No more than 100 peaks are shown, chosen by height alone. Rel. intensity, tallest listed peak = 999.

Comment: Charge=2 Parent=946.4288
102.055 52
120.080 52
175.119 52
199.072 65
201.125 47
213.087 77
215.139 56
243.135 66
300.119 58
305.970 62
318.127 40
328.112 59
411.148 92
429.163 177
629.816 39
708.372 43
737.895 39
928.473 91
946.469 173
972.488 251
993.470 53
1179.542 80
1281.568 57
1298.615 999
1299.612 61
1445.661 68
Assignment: ESETFPNDYTLSFWR [highly likely, 90%]
Modifications: none | Molecular formula: C87H118N20O28 | Bonds covered: 5 of 14 | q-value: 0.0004 | Protein match: 1-phosphatidylinositol 4,5-bisphosphate phosphodiesterase gamma-2 (PLCG2, P16885) | Location: 565-579 | Order not fixed by the main ion series: E1-T4, P6-D8, Y9-T10, L11-W14
Peak labels: [(102.055, "a1"), (120.080, "Imm-F"), (175.119, "y1"), (199.072, "b2-H2O"), (215.139, "TL internal"), (318.127, "a3"), (328.112, "b3-H2O"), (429.163, "b4-H2O"), (708.372, "y5"), (972.488, "y7"), (1281.568, "y10-NH3"), (1298.615, "y10"), (1299.612, "y10 isotope"), (1445.661, "y11")]

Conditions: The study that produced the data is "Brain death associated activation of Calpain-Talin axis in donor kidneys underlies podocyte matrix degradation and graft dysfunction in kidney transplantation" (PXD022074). The sample originates from Homo sapiens. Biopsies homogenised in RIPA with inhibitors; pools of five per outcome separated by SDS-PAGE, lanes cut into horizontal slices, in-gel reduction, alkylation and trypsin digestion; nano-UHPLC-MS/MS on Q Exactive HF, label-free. Sample details: run type: fraction series; material: kidney cortex biopsy, pooled; fraction: gel slice 06. Proteins were digested with trypsin. Data acquired on Q Exactive HF.